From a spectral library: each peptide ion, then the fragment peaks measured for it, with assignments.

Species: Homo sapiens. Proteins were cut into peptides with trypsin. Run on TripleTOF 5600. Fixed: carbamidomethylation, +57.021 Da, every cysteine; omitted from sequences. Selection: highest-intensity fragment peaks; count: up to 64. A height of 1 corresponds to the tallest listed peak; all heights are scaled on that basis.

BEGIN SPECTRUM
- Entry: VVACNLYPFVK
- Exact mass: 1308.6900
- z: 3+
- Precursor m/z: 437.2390
   Product m/z           Int.          label
============================================
        86.099           0.15       imm(L/I)
       120.082           0.16         imm(F)
       136.078           0.32         imm(Y)
       171.152           0.09             a2
       187.110           0.23
       199.147           0.12             b2
       217.135           0.13 internal PF-CO
       232.076           0.06
       245.130           0.30    internal PF
       245.659           0.08          y4^2+
       246.174           0.07
       246.190           0.12
       275.082           0.06    internal CN
       282.187           0.07
       289.155           0.05
       289.170           0.10
       306.669           0.06
       316.139           0.07
       344.197           0.18
       346.114           0.06
       346.131           0.06
       383.210           0.05
       388.206           0.06
       393.257           0.09             y3
       397.207           0.05
       404.192           0.05
       408.234           0.06
       431.220           0.05
       453.241           0.06
       454.239           0.05
       459.202           0.05
       468.252           0.06
       473.219           0.06
       487.254           0.05
       490.294           1.00             y4
       490.317           0.78
       491.228           0.18
       491.287           0.06
       496.255           0.05
       496.287           0.06
       507.270           0.05  internal YPFV
       513.249           0.06
       527.237           0.05         b5-NH3
       530.280           0.05
       541.238           0.07
       544.241           0.08
       544.265           0.23             b5
       558.281           0.08
       578.234           0.09
       578.261           0.18
       612.313           0.05
       629.352           0.06             a6
       635.360           0.07
       640.316           0.13         b6-NH3
       653.363           0.50             y5
       653.391           0.11
       657.322           0.10
       657.348           0.29             b6
       725.302           0.05
       725.347           0.07
       796.354           0.08
       880.497           0.06             y7
       895.417           0.06
END SPECTRUM
How sure: very strong, 99%